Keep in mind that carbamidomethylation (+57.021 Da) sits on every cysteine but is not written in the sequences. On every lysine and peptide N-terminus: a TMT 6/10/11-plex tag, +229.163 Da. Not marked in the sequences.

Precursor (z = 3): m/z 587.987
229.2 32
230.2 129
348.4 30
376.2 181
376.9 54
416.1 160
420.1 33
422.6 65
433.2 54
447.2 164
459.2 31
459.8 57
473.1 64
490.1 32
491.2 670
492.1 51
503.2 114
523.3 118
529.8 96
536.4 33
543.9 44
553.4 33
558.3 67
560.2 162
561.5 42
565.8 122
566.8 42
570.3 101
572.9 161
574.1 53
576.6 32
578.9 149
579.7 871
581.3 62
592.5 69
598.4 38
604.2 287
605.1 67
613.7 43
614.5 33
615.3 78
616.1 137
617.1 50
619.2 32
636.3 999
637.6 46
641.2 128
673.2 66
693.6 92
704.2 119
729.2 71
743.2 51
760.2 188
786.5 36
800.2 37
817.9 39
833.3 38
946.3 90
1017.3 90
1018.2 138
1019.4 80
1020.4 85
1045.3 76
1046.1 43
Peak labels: y1 376.2, y2 491.2, y3 604.2, y7 2+ 529.8, b4 704.2, b7 1045.3, b7 2+ 523.3, b8 2+ 579.7, b9 2+ 636.3, b10 2+ 693.6, y2 isotope 492.1, y3 isotope 605.1, b7 isotope 1046.1
Peptide call: NCLSPEDIIDK [very high, 99%]
Modified residues: only the fixed ones
Monoisotopic mass: 1760.9384 Da
Backbone bonds with an ion: 5 of 10
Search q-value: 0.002
Species: Mus musculus

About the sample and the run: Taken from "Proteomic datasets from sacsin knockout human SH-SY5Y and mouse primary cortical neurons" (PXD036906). Derived from Mus musculus. The protease here was trypsin. The technique used to fragment the peptides was CID. Low-resolution MS/MS; allow 0.5 m/z on fragment masses.